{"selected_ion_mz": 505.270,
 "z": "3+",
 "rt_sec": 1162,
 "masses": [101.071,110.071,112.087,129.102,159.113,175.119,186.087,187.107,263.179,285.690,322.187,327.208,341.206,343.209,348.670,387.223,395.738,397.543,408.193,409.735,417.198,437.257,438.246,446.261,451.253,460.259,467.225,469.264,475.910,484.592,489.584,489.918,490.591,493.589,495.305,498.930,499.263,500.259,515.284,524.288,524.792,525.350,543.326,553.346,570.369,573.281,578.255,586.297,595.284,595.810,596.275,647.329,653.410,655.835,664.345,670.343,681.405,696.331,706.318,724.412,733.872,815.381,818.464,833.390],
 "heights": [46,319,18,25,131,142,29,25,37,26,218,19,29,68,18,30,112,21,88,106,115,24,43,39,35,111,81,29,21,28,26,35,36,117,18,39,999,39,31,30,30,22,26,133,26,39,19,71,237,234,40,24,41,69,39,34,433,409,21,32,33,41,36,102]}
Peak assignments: 499.26 precursor-H2O+++, 681.41 b6, 696.33 y5, 110.07 imm H, 595.28 y4, 175.12 y1, 553.35 b5, 159.11 a2, 417.20 y6++, 460.26 b8++, 409.74 b7++, 833.39 y6, 408.19 y6-H2O++, 467.23 y3, 586.30 y9++, 655.84 y10-NH3++, 343.21 b3, 101.07 imm Q, 815.38 y6-H2O, 653.41 a6, 664.35 y10++, 818.46 b7, 451.25 b8-H2O++, 670.34 b11++, 515.28 b9-H2O++, 524.79 b9++ iso1, 524.29 b9++, 341.21 b6++, 187.11 b2, 525.35 a5, 578.26 y4-NH3, 348.67 y5++, 112.09 imm R-NH3, 495.31 internal RPLQ
Possible sequences:
1. SVRPLQHTQYER (prob. 99%)
PTMs: none
Share of listed intensity explained: 74%
From protein: Dolichyl-diphosphooligosaccharide--protein glycosyltransferase 48 kDa subunit (DDOST, P39656)
Order not shown by the fragments: S1-V2, P4-L5, Y10-E11

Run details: Organism: Homo sapiens. Experimental condition: clinical group: histologically normal; time: adult; material: lung; extract: basic reversed-phase peptide fractionation; method: basic reversed-phase fractionation, LTQ Orbitrap Velos; fraction: 15. The technique used to fragment the peptides was HCD.